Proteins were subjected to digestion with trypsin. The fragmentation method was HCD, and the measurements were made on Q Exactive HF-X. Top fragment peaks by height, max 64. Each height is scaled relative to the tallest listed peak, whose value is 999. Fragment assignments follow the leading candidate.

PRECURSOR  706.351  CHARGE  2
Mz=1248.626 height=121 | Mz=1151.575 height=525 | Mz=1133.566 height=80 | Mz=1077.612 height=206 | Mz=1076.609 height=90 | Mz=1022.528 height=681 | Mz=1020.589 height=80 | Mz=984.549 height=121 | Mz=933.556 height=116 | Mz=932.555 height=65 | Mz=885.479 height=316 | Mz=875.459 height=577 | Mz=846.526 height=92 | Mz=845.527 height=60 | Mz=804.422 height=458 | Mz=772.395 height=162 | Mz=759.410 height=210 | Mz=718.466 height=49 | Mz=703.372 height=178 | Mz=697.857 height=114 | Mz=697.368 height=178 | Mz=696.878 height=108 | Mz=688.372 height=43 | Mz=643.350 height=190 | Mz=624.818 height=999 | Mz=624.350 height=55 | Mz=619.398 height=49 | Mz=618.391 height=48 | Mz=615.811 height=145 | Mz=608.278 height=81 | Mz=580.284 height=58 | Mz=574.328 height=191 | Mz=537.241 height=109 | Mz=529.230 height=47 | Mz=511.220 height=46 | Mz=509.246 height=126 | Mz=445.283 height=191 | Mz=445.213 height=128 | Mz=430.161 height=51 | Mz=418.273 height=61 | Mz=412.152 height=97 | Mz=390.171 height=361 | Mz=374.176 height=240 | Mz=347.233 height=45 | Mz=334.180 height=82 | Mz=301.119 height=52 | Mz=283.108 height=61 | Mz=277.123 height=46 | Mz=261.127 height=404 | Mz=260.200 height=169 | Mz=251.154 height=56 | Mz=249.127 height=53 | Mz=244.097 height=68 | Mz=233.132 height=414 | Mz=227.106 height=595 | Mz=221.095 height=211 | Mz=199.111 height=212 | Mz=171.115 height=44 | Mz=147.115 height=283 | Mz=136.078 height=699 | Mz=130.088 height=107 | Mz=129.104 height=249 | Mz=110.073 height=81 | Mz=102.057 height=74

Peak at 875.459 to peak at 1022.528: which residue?
Difference 147.069, in line with phenylalanine (F) (residue mass 147.068).

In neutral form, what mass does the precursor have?
The m/z less the proton mass (1.00728), all multiplied by 2, is 1410.687 Da.

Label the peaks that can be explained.
y1	147.115
y2	260.200
y4	445.283
y5	574.328
y6	703.372
y7	804.422
y8	875.459
y9	1022.528
y10	1151.575
y11	1248.626
y11++	624.818
b2	261.127
b3	390.171
b4	537.241
b5	608.278
y1-H2O	129.104
y1-NH3	130.088
y10-H2O	1133.566
y11-H2O++	615.811
a2	233.132
a4	509.246
a5	580.284
PE-CO internal	199.111
PE internal	227.106
EF-CO internal	249.127
EF internal	277.123
PEF internal	374.176
PEFA internal	445.213
Imm-E	102.057
Imm-Y	136.078

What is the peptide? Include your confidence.
YPEFATEEGQLK
Conf.: high
Apparently also in the isolation window: YGLGSSGAVTVATVK (2+), giving b2 221.095, b3 334.180, y3 347.233, y4 418.273, y6 618.391, y10 932.555, y12 1076.609